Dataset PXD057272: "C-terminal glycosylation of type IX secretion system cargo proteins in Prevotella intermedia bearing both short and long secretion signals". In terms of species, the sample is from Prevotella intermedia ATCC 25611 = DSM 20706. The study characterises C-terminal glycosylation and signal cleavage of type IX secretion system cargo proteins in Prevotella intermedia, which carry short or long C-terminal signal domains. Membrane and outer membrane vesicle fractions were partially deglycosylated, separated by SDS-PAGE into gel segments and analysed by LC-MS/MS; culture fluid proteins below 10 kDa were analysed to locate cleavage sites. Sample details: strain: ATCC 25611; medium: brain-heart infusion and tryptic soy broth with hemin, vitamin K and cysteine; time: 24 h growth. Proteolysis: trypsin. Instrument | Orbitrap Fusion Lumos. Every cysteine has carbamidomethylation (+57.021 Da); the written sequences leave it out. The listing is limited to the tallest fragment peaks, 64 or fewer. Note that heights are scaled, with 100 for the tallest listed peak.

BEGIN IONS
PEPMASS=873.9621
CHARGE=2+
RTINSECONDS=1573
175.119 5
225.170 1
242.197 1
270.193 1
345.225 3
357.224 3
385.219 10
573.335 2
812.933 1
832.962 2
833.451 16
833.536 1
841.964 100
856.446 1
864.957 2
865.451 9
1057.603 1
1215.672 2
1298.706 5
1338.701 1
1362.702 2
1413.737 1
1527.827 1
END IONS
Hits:
1. RIDM[Oxidation]ASNKIEVEVAR | 0.99
Chemical formula: C72H127N23O25S
Theoretical neutral mass: 1745.9094 Da
Precursor error: +0.1 ppm
Explained intensity: 86%
Taxon: Prevotella intermedia
Residues whose order the peaks leave open: R1-I2, A5-S6, N7-E10, V11-E12, V13-A14
Assignments: 175.119 -> y1, 345.225 -> y3, 573.335 -> y5, 1057.603 -> y9, 1215.672 -> y11, 1362.702 -> y12, 270.193 -> b2, 385.219 -> b3, 1298.706 -> y12-CH4SO, 1413.737 -> y13-CH4SO, 1338.701 -> b12-CH4SO, 242.197 -> a2, 357.224 -> a3, 841.964 -> parent-CH4SO++, 864.957 -> parent-H2O++, 865.451 -> parent-NH3++